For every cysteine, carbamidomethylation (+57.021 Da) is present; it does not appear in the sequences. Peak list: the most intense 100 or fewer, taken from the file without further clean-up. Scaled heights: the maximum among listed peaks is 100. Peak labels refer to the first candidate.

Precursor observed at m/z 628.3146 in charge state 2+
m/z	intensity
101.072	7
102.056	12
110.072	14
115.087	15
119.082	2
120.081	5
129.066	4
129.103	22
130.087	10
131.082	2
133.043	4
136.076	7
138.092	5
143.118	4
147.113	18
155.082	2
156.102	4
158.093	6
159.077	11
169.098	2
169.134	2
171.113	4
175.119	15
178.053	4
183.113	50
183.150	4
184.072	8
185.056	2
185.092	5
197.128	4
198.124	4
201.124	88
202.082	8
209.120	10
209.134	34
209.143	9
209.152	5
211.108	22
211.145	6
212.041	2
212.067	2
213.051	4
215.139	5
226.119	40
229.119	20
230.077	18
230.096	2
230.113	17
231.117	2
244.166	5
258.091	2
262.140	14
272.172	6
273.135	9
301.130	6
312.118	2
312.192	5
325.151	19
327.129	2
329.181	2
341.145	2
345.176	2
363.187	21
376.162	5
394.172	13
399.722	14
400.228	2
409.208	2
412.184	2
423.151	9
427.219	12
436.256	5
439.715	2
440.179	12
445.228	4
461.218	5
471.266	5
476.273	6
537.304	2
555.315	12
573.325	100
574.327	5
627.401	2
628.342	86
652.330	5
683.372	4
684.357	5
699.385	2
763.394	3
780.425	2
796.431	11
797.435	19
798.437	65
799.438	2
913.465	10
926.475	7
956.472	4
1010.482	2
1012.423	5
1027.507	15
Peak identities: 573.325 (y5); 201.124 (a2); 798.437 (y7); 226.119 (int(PQ)); 211.108 (b2-H2O); 129.103 (y1-H2O); 363.187 (y3); 229.119 (b2); 325.151 (b3-H2O); 230.077 (int(ND)); 147.113 (y1); 1027.507 (y9); 399.722 (y7++); 262.140 (y2); 102.056 (a1); 440.179 (b4-H2O); 427.219 (int(PLTD)); 555.315 (y5-H2O); 130.087 (y1-NH3); 913.465 (y8); 202.082 (int(ND-CO)); 101.072 (immonium Q); 211.145 (int(PL)); 476.273 (y4); 436.256 (int(PQPL)); 684.357 (y6-NH3); 215.139 (int(LT)); 574.327 (y5 isotope); 652.330 (int(PQPLTD)); 312.192 (int(PLT)); 198.124 (int(PQ-CO)); 183.150 (int(PL-CO)); 683.372 (y6-H2O); 197.128 (int(LT-H2O)); 327.129 (int(NDP)); 799.438 (y7 isotope); 780.425 (y7-H2O); 341.145 (int(DPQ)); 1010.482 (y9-NH3); 400.228 (y7++ isotope); 537.304 (int(PQPLT)); 345.176 (y3-H2O)
Candidate: EVNDPQPLTDK
Estimated confidence: secure, 99%
Modifications: none; Chemical formula: C53H86N14O21; Calculated mass: 1254.6092 Da; Matched intensity: 57%; Observed mass: 1254.615 Da

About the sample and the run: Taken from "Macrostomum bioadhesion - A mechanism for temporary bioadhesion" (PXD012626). Material from Macrostomum lignano was analysed. Sample conditions: strain: DV1; material: tail tissue; extract: deglycosylated. For digestion, trypsin was used. Instrument: Q Exactive, HCD.